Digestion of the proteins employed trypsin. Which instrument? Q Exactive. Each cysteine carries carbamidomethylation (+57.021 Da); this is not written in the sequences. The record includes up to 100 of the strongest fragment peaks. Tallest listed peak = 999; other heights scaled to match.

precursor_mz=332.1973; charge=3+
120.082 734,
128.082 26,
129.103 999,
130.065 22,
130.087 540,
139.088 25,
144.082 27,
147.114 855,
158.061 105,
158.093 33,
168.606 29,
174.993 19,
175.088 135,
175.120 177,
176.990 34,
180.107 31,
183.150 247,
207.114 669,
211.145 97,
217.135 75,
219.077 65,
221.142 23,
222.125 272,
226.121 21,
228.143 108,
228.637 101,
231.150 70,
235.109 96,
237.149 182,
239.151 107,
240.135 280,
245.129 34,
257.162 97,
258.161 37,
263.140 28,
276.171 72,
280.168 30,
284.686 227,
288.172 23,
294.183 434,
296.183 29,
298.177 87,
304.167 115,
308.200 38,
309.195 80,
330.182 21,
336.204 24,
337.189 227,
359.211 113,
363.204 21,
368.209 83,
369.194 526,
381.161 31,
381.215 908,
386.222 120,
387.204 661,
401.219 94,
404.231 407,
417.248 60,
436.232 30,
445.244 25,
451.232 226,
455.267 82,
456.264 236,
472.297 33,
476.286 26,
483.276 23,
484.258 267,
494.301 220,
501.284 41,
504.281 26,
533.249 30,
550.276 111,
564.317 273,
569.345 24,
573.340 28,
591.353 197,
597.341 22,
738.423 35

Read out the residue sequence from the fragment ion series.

The precursor has m/z 332.1973 and charge 3+, which gives a neutral mass of 993.570 Da.

y ions, from the C-terminus, starting at water plus a proton (19.018):
y1 147.114: +128.096 = K
y2 294.183: +147.069 = F
y3 381.215: +87.032 = S
y4 494.301: +113.086 = L/I
y5 591.353: +97.052 = P
y6 738.423: +147.070 = F
Subtract the last y ion from the whole peptide (MH+): 256.15 = a gap that could be K + Q

b series, read from the N-terminus, starting from a proton (1.007):
b2 257.162: +256.155 = a gap that could be K + Q
b3 404.231: +147.069 = F
b4 501.284: +97.053 = P

What the steps support is <256.155>FPLSFK; they leave the rest open. I and L are not distinguished.

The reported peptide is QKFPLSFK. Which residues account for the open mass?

QK weighs 256.154, for the gap of 256.155.
The whole peptide comes to 993.565 Da, against 993.570 measured.

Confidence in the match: 99%
Annotated peaks:
mz,ion
147.114,y1
294.183,y2
381.215,y3
494.301,y4
591.353,y5
296.183,y5²⁺
738.423,y6
257.162,b2
404.231,b3
501.284,b4
129.103,y1-H2O
130.087,y1-NH3
276.171,y2-H2O
363.204,y3-H2O
476.286,y4-H2O
573.340,y5-H2O
239.151,b2-H2O
240.135,b2-NH3
386.222,b3-H2O
387.204,b3-NH3
483.276,b4-H2O
484.258,b4-NH3
597.341,b5-NH3
183.150,internal PL-CO
207.114,internal SF-CO
211.145,internal PL
217.135,internal FP-CO
235.109,internal SF
245.129,internal FP
280.168,internal PLS-H2O
298.177,internal PLS
445.244,internal FPLS
120.082,immonium F